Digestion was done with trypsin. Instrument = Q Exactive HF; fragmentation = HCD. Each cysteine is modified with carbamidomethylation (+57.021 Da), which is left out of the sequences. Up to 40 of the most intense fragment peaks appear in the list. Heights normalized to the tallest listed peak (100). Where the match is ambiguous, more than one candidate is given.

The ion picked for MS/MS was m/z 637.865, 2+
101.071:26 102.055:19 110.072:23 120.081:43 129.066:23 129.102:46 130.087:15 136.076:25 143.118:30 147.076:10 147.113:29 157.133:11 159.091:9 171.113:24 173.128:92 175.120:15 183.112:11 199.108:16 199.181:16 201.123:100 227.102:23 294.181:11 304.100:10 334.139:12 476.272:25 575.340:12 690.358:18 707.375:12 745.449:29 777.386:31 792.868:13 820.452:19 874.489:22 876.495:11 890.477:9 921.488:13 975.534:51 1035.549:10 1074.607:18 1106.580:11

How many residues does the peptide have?
12 residues long.

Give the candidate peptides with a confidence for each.
SLVTEGLVTVEK, probability 0.99

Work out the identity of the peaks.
{"147.113": "y1", "476.272": "y4", "575.340": "y5", "745.449": "y7", "874.489": "y8", "975.534": "y9", "1074.607": "y10", "201.123": "b2", "129.102": "y1-18", "130.087": "y1-17", "183.112": "b2-18", "173.128": "a2", "143.118": "internal GL-28", "171.113": "internal GL", "102.055": "imm(E)"}

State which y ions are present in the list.
y1, y4, y5, y7, y8, y9 and y10.

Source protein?
Staphylococcal nuclease domain-containing protein 1 (pdam_00009938, A0A3M6UTC4, Pocillopora damicornis), residues 841 to 852 (other genes whose proteins hold it: 1).